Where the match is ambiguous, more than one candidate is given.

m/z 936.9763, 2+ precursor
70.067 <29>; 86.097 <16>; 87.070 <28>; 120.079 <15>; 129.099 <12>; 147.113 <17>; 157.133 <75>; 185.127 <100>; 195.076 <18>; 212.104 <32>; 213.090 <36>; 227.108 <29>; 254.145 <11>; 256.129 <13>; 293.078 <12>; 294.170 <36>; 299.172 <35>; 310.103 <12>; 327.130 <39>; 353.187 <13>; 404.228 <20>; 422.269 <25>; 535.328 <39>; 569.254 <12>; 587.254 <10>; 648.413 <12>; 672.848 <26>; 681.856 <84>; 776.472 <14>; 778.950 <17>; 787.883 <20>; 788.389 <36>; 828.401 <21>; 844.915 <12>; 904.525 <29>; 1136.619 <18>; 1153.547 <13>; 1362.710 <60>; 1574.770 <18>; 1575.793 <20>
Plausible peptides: {"AINPDPETMQQLLQFK": "99%"}
Formula: C83H133N21O26S
Calculated mass: 1871.9451 Da
Error: -3.8 ppm
Bonds covered: 10 of 15
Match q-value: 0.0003
Neutral mass: 1871.938 Da
Annotated peaks: 185.127 b2, 681.856 y11^2, 157.133 a2, 1362.710 y11, 535.328 y4, 327.130 NPD internal, 294.170 y2, 213.090 PD internal, 788.389 y13^2 M+1, 299.172 b3, 212.104 NP internal, 904.525 y7, 70.067 P immonium, 672.848 y11-18^2, 1575.793 y13 M+1, 404.228 y3-18, 787.883 y13^2, 1136.619 y9, 1574.770 y13, 147.113 y1, 86.097 L/I immonium, 120.079 F immonium, 776.472 y6, 129.099 y1-18, 844.915 y14^2, 648.413 y5, 587.254 PETMQ internal

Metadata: Organism of origin: Apis mellifera. Recorded for this sample: material: sperm; time: adult male, 2-3 weeks after emergence; method: MudPIT, strong cation exchange then C18, Agilent QTOF. The protease used was trypsin.